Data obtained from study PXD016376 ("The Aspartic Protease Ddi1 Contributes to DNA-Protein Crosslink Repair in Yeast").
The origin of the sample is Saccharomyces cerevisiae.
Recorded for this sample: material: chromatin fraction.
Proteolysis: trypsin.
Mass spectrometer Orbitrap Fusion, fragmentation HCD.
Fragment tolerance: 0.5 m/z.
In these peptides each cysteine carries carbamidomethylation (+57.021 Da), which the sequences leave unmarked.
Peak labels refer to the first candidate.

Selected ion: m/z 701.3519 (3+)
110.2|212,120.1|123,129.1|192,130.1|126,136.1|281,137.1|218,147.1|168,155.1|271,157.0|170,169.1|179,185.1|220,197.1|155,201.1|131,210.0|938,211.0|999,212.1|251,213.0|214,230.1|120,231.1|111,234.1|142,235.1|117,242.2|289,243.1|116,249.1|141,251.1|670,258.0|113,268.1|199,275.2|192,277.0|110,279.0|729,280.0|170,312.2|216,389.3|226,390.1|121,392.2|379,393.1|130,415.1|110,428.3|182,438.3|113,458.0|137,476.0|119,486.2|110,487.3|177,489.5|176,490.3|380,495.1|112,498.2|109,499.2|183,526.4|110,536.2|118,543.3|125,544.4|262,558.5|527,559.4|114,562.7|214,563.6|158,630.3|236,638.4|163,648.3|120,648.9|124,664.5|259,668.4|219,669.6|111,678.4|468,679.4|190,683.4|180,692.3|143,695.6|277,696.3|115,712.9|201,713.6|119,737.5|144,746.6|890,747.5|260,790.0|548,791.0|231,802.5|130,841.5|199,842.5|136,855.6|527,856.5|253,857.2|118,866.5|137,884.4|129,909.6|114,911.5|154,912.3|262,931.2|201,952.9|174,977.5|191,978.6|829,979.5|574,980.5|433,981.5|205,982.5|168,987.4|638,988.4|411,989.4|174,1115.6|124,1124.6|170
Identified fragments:
y1 +K[Label:13C(6)15N(2)] 155.1
y2 +S 242.2
y4 +QE 499.2
y8 987.4
y9 +H 1124.6
y9++ 562.7
y11++ +YH 712.9
y14++ +GLD 855.6
b3++ +R[Label:13C(6)15N(4)]II 197.1
b6 +GLD 678.4
b7 +Y 841.5
b8 +H 978.6
b9 +H 1115.6
b9++ 558.5
b11++ +PD 664.5
b13++ +FE 802.5
b14++ +Q 866.5
b15++ +E 931.2
imm F 120.1
imm Y 136.1
b6 isotope 679.4
b7 isotope 842.5
b8 isotope 979.5
y8 isotope 988.4
Call: R[Label:13C(6)15N(4)]IIGLDYHHPDFEQESK[Label:13C(6)15N(2)]
Confidence: 99%
Lower-ranked matches: none
Formula: C81[13C]12H138N20[15N]6O29; Precursor error: -0.4 ppm; Share of listed intensity explained: 30%; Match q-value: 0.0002; From protein: Heat shock protein homolog SSE1 (SSE1, P32589); Protein's organism: Saccharomyces cerevisiae; Observed mass: 2101.034 Da; Order taken from the database: R1-I3, G4-D6, P10-D11, F12-E13